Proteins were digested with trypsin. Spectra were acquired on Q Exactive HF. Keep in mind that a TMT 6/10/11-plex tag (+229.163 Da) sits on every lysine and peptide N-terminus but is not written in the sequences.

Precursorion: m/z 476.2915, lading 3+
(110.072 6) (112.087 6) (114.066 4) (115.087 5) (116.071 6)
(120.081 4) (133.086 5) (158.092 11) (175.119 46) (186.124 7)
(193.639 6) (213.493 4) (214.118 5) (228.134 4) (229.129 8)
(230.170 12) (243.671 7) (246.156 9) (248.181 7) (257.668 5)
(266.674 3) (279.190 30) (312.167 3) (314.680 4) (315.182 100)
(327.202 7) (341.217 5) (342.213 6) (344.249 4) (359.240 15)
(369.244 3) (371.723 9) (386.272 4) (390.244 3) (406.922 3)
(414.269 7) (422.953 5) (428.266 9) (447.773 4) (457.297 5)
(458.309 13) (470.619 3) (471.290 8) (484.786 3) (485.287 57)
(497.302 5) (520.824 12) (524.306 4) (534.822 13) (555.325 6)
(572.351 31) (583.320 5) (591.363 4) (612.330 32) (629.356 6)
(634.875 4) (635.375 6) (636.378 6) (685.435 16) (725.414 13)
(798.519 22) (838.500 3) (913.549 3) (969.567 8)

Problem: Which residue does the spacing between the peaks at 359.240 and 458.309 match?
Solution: They sit 99.069 apart, and that matches valine (V) (residue mass 99.068).

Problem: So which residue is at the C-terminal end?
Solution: R = arginine.

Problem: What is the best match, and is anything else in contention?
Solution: RQDLLNVLAR
Match confidence: 0.99
Close rivals: -

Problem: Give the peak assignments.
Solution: b3 2+ (315.18) | b6 2+ (485.29) | y1 (175.12) | b3-NH3 (612.33) | y5 (572.35) | y7 (798.52) | y6 (685.44) | y3 (359.24) | b7 2+ (534.82) | y4 (458.31) | b4-NH3 (725.41) | intact tag (230.17) | y1-NH3 (158.09) | b4 2+ (371.72) | b5 2+ (428.27) | y2 (246.16) | y2-NH3 (229.13) | b6 (969.57) | internal-NV-CO (186.12) | internal-LNV (327.20) | b1 2+ (193.64) | y3-NH3 (342.21) | y5-NH3 (555.33) | imm(R-NH3) (112.09) | b3 (629.36) | internal-NV (214.12) | b2 2+ (257.67) | b2-NH3 (497.30) | internal-LLN (341.22) | b8 2+ (591.36) | internal-LN (228.13) | b1 (386.27) | p-NH3 3+ (470.62) | y8 (913.55) | b5-NH3 (838.50)

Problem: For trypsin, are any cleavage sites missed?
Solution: 1: after R1.

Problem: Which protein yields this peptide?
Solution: PAT complex subunit CCDC47 (CCDC47, F7CNB5), residues 227 to 236; the same sequence is also encoded elsewhere (other genes: 1).

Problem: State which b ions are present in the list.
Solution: b1, b2, b3, b4, b5, b6, b7 and b8.